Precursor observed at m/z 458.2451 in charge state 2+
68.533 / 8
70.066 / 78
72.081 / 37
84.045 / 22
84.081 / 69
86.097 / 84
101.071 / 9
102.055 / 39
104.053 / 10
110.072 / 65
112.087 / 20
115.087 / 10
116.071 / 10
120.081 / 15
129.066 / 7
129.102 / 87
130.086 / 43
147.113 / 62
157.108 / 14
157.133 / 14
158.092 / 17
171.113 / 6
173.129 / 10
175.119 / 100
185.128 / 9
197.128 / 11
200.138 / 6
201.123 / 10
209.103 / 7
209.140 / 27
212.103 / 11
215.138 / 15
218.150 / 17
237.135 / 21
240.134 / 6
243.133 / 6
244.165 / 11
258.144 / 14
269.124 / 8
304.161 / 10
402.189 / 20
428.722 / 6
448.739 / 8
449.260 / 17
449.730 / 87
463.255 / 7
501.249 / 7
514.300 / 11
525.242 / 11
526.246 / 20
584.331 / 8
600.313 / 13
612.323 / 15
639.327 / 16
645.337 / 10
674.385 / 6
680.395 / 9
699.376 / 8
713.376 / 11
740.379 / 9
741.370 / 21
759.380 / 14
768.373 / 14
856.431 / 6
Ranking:
1. RNMPLER	high
Chemical formula: C37H66N14O11S | Precursor mass error: +0.0 ppm | Share of listed intensity explained: 43% | Cleavages seen: 5 of 6 | Protein: Non-receptor tyrosine-protein kinase TNK1 (TNK1, Q13470) | Protein positions: 489-495 | Taxon: Homo sapiens | Stretches of unproven order: P4-L5
Annotation:
| m/z | ion |
|---|---|
| 175.119 | y(1)+ |
| 449.730 | precursor-NH3++ |
| 86.097 | Imm-L/I |
| 70.066 | Imm-P |
| 102.055 | Imm-E |
| 84.045 | Imm-E-H2O |
| 741.370 | b(6)+ |
| 112.087 | Imm-R-NH3 |
| 402.189 | b(3)+ |
| 158.092 | y(1)-NH3+ |
| 612.323 | b(5)+ |
| 759.380 | y(6)+ |
| 157.108 | y(1)-H2O+ |
| 713.376 | a(6)+ |
| 514.300 | y(4)+ |
| 104.053 | Imm-M |
| 304.161 | y(2)+ |
| 645.337 | y(5)+ |
| 584.331 | a(5)+ |

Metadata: The study's record names Homo sapiens and Mus musculus. Enzyme used for proteolysis: trypsin. Spectrometer: Q Exactive.